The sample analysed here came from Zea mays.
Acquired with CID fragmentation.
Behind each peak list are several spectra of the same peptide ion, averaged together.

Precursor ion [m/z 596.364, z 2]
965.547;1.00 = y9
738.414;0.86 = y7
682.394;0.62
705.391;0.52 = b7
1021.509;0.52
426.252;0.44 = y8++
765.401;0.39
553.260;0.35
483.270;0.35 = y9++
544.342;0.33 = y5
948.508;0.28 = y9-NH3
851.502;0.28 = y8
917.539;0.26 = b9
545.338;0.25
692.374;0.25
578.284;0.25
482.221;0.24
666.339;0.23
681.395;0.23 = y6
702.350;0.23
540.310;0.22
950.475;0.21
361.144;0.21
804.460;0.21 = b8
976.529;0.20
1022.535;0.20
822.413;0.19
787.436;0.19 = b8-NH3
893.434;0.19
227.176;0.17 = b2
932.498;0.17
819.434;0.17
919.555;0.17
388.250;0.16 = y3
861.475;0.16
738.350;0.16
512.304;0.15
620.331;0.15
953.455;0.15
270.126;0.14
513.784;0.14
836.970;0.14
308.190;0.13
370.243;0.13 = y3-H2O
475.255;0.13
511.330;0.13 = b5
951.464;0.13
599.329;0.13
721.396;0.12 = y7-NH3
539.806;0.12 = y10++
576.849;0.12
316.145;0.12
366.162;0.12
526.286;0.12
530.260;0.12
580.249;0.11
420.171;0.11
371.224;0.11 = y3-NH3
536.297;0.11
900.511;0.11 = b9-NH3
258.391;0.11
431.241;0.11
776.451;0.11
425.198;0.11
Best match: ILNLGHGVLQK, probability 99%
Calculated monoisotopic mass: 1190.7135 Da
Share of listed intensity explained: 42%
Residues the ladder does not order: Q10-K11